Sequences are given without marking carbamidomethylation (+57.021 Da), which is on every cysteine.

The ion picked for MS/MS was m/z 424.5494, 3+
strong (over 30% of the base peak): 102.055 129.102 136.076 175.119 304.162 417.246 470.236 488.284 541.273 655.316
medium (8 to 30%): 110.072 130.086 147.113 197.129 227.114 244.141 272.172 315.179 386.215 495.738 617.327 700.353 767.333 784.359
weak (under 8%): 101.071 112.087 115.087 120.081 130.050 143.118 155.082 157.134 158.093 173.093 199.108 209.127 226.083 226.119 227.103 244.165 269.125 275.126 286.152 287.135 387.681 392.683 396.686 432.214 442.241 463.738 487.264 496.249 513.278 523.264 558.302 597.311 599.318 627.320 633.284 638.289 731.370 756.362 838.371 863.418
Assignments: imm Q = 101.071 | imm E = 102.055 | imm R-NH3 = 112.087 | y1-NH3 = 158.093 | y1 = 175.119 | a5 = 442.241 | b5 = 470.236 | y4 = 488.284 | a8 = 756.362 | b8-NH3 = 767.333 | b8 = 784.359
Interpretation: AQAQAQDAELAR, low, 50%; else none of these, low, 50%
Precursor neutral mass: 1270.626 Da

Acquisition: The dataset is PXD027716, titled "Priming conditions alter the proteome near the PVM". The sample is from Mus musculus. Sample details: strain: T. gondii ME49 expressing GFP and luciferase; material: bone marrow-derived dendritic cells; treatment: Toxoplasma gondii infection; time: 2 h post-infection. Proteins were cut into peptides with trypsin. How were the spectra acquired? On Q Exactive HF, using HCD.